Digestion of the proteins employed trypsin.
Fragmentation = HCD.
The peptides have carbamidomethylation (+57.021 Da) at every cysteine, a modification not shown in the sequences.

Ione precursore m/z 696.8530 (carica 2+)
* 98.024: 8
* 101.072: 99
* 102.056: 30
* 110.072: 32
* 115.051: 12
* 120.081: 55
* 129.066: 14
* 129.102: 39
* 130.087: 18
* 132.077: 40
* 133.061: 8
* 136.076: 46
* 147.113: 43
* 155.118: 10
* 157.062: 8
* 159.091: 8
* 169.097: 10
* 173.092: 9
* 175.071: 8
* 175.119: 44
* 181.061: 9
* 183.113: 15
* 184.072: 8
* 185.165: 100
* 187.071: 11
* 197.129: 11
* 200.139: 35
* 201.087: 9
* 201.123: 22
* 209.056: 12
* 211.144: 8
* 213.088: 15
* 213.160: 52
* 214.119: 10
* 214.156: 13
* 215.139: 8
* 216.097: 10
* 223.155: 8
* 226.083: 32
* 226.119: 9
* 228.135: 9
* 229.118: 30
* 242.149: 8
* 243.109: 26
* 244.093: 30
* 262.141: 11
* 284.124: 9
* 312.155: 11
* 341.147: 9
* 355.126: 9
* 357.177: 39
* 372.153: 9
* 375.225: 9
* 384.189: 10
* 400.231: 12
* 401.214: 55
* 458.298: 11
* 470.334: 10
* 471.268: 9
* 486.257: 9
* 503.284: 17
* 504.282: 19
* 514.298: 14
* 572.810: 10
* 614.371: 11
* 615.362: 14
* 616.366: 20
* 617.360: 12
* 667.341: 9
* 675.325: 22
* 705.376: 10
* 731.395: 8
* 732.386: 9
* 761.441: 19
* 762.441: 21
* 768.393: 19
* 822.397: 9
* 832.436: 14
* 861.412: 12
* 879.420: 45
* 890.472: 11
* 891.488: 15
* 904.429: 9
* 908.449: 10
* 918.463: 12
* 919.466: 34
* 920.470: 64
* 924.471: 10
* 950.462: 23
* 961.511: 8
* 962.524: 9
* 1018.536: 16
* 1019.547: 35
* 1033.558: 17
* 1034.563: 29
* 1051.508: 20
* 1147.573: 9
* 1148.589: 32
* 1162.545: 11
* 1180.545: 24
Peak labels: 185.165 a2, 101.072 immonium Q, 120.081 immonium F, 213.160 b2, 879.420 y8, 147.113 y1, 129.102 y1-H2O, 357.177 internal DQL, 102.056 immonium E, 1180.545 y11, 950.462 y9, 675.325 y6, 1051.508 y10, 130.087 y1-NH3, 503.284 y4, 861.412 y8-H2O, 262.141 y2, 1162.545 y11-H2O, 822.397 y7, 486.257 y4-NH3, 375.225 y3
Best match: LVETAGFGDQLDK - firm
PTMs: none; Theoretical neutral mass: 1391.6933 Da; Precursor mass error: -1.3 ppm; Matched intensity: 35%; Residues the ladder does not order: L1-V2, G8-D9